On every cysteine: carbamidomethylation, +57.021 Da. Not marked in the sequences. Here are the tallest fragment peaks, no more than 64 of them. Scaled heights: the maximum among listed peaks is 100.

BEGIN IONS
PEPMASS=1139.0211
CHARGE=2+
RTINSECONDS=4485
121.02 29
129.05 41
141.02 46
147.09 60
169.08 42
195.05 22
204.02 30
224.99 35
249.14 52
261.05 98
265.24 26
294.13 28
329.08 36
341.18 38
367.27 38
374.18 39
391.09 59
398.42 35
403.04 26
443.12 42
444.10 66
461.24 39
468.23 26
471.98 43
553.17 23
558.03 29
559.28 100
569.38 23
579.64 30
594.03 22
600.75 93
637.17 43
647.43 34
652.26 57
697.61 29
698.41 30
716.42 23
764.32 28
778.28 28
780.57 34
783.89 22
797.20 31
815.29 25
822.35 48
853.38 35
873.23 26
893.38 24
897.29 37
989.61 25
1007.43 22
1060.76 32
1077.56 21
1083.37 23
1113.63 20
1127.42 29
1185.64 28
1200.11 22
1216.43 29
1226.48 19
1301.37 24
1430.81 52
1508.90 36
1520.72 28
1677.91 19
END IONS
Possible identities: {"PACDDPDTEQAALAAVDYINK": 0.99}
Modified residues: only the fixed ones; Calculated monoisotopic mass: 2276.0267 Da; Mass error: +0.4 ppm; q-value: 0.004; Protein match: Alpha-2-HS-glycoprotein (AHSG, P12763); Protein's organism: Bos taurus; Neutral mass: 2276.028 Da; Peptide ends: one end was not made by the enzyme
Annotation:
- y1, 147.09
- y2, 261.05
- y3, 374.18
- y5, 652.26
- y7, 822.35
- y8, 893.38
- y10, 1077.56
- b2, 169.08
- b3, 329.08
- b4, 444.10
- b5, 559.28
- y1-H2O, 129.05
- a2, 141.02

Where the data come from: The material is from Danio rerio. Proteins were proteolysed with trypsin. Instrument: LTQ Orbitrap, HCD. Low-resolution MS/MS; allow 0.5 m/z on fragment masses.